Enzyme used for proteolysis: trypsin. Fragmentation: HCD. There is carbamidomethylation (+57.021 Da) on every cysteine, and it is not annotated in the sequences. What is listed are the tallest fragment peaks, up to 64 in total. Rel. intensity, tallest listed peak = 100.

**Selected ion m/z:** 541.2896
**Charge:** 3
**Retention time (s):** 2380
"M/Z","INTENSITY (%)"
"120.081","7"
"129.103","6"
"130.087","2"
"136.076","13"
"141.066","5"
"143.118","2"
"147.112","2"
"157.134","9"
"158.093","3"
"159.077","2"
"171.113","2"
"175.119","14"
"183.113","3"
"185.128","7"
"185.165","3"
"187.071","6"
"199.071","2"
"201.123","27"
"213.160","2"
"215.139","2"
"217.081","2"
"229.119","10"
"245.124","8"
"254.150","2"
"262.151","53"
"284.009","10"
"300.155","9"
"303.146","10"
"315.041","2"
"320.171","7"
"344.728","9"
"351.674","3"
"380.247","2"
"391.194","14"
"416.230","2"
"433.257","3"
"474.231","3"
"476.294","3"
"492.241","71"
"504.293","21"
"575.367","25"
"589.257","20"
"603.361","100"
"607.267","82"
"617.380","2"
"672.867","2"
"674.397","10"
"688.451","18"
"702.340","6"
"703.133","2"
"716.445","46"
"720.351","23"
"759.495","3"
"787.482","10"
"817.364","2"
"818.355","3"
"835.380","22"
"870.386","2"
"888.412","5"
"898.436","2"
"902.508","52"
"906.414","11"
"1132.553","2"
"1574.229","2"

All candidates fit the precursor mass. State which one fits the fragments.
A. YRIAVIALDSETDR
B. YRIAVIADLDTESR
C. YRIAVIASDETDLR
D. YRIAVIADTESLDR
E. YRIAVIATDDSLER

The peptide is YRIAVIADLDTESR (B). Matches (b and y ions) = 11 for A, 15 for B, 9 for C, 11 for D and 9 for E.

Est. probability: 0.99
Ion assignments: 603.36 is b5, 607.27 is y5, 492.24 is y4, 262.15 is y2, 902.51 is b8, 716.45 is b6, 201.12 is int DL-CO, 575.37 is a5, 720.35 is y6, 835.38 is y7, 504.29 is b4, 589.26 is y5-H2O, 688.45 is a6, 175.12 is y1, 391.19 is y3, 136.08 is immonium Y, 906.41 is y8, 787.48 is b7, 303.15 is b2-NH3, 229.12 is int DL, 300.16 is int IAD, 157.13 is int IA-CO, 245.12 is y2-NH3, 185.13 is int IA, 320.17 is b2, 187.07 is int AD, 702.34 is y6-H2O, 888.41 is y8-H2O, 185.17 is int VI-CO, 474.23 is y4-H2O, 433.26 is b3, 818.36 is y7-NH3, 158.09 is y1-NH3, 351.67 is y6-H2O^2, 171.11 is int AV, 217.08 is int DT, 143.12 is int AV-CO, 213.16 is int VI, 817.36 is y7-H2O, 159.08 is int AD-CO, 199.07 is int DT-H2O, 416.23 is b3-NH3